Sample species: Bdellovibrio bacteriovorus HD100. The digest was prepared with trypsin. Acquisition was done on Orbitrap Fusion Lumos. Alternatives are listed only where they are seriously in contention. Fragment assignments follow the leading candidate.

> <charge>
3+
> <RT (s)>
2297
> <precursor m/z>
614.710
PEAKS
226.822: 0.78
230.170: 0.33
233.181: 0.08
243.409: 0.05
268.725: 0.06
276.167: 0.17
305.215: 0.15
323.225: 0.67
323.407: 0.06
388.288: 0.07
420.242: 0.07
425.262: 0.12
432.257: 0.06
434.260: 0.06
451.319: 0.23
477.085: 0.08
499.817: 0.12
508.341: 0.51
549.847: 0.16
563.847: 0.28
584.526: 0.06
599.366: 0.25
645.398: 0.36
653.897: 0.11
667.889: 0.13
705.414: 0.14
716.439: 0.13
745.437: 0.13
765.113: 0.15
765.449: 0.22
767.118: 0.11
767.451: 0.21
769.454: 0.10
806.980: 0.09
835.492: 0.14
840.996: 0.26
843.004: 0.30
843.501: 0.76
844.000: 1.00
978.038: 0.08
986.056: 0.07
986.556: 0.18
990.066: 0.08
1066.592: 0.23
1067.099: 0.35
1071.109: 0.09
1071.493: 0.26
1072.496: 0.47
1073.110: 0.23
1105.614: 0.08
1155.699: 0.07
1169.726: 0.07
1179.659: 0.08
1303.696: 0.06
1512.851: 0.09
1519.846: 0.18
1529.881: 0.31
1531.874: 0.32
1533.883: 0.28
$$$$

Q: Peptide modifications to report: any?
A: Yes, as follows: a TMTpro tag on the N-terminus, a TMTpro tag on K1 and a TMTpro tag on K8.

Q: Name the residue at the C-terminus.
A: That is lysine (K).

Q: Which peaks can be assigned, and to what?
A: 451.319 is y1 +K[TMTpro], 508.341 is y2 +G, 645.398 is y3 +H, 716.439 is y4 +A, 1105.614 is y7 +FNQ, 499.817 is b3++ +[TMTpro]-K[TMTpro]FN, 563.847 is b4++ +Q, 599.366 is b5++ +A, 667.889 is b6++ +H, 305.215 is whole tag

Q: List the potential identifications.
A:
  [TMTpro]-K[TMTpro]FNQAHGK[TMTpro]: near certain

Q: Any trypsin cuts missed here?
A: Yes: after K1 (1 in all).

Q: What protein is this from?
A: Probable transcriptional regulatory protein zraR (Bd3360, Q6MI19), residues 327 to 334.